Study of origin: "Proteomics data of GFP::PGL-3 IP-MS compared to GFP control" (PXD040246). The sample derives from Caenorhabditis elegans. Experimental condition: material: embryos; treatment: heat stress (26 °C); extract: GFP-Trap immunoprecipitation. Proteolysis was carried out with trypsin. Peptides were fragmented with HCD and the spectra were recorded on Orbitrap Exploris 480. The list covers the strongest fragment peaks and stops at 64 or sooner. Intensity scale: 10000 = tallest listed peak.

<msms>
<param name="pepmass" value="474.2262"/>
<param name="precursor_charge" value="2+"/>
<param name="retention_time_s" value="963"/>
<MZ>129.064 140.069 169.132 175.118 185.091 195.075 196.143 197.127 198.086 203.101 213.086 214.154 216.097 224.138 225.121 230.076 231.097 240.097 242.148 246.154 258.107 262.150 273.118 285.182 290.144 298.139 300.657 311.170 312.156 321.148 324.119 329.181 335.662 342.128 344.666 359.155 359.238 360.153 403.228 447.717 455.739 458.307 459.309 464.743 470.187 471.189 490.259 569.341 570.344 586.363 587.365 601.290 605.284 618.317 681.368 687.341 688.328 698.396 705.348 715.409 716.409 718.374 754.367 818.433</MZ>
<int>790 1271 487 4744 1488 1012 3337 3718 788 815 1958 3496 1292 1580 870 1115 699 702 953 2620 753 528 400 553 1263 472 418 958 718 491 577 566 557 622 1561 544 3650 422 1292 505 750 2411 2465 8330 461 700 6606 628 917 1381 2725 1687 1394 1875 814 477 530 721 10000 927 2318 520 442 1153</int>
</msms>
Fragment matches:
y1 175.118
y2 262.150
y4 490.259
y5 605.284
y6 718.374
b2 230.076
Hits:
1. DNLDVESR, 90%
Monoisotopic mass: 946.4356 Da; Explained intensity: 15%; Backbone bonds with an ion: 5 of 7; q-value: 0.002; From protein: Uncharacterized protein (CELE_F17A2.13, Q19510); Organism: Caenorhabditis elegans